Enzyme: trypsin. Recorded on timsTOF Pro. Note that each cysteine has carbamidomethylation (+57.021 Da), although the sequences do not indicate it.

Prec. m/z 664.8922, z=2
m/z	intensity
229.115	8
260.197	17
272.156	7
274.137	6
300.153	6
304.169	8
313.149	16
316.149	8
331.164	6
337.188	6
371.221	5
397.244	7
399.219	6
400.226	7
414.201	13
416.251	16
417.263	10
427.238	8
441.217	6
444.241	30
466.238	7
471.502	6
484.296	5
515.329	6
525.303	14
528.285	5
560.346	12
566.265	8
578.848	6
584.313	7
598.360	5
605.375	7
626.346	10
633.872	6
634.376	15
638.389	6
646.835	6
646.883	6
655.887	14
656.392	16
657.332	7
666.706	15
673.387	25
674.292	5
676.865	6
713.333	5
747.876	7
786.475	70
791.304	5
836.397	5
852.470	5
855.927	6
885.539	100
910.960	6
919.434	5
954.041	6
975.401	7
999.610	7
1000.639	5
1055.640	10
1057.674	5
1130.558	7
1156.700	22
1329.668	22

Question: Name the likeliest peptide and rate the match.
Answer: TATGIVINGEIIK 0.99

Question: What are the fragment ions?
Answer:
mz,ion
885.539,y8
786.475,y7
444.241,b5
673.387,y6
1156.700,y11
260.197,y2
313.149,b4-H2O
416.251,a5
656.392,b7
525.303,b6-H2O
655.887,precursor-H2O(2+)
414.201,internal INGE
1055.640,y10
605.375,y12-H2O(2+)
300.153,internal GEI
578.848,y11(2+)
638.389,b7-H2O
274.137,b3
331.164,b4

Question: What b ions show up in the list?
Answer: b3, b4, b5 and b7.